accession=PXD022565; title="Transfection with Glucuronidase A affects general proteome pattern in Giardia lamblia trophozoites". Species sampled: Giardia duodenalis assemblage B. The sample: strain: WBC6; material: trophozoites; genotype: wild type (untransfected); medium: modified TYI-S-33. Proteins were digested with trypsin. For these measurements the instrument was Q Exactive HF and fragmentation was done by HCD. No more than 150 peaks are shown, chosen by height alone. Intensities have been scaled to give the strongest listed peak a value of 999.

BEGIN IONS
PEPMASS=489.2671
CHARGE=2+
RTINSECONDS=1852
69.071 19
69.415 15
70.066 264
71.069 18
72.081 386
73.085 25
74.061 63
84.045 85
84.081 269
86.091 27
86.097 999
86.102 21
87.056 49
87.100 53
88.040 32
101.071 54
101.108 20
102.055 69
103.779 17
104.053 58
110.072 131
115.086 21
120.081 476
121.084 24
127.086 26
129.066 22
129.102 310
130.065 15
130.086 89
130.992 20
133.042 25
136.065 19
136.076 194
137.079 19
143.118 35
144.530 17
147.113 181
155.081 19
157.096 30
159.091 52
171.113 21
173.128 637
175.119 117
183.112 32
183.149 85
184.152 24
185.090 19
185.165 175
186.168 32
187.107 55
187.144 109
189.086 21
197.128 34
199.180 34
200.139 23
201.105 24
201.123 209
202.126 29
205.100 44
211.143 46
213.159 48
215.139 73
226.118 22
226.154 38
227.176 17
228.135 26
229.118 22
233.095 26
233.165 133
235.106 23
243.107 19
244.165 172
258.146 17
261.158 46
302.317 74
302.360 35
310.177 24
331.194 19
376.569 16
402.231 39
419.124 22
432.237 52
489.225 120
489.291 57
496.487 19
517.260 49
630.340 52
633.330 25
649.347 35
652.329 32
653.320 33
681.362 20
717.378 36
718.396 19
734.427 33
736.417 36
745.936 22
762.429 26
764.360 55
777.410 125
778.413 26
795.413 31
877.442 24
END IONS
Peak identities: 147.11 is y1 | 244.17 is y2 | 402.23 is y4 | 517.26 is y5 | 630.34 is y6 | 777.41 is y7 | 201.12 is b2 | 129.10 is y1-H2O | 130.09 is y1-NH3 | 226.15 is y2-H2O | 183.11 is b2-H2O | 173.13 is a2 | 229.12 is int LD | 233.17 is int IF-CO | 261.16 is int IF | 70.07 is immonium P | 84.08 is immonium K-NH3 | 86.10 is immonium L/I | 88.04 is immonium D | 101.11 is immonium K | 120.08 is immonium F | 71.07 is immonium P iso1 | 87.10 is immonium L/I iso1 | 121.08 is immonium F iso1 | 202.13 is b2 iso1 | 778.41 is y7 iso1
Putative IDs:
#1 SIFLDSAPK | very strong, 99%
Modified residues: none
Molecular formula: C45H72N10O14
Theoretical neutral mass: 976.5229 Da
Bond coverage: 6 of 8
Neutral mass: 976.520 Da
Order not fixed by the main ion series: S1-I2, S6-A7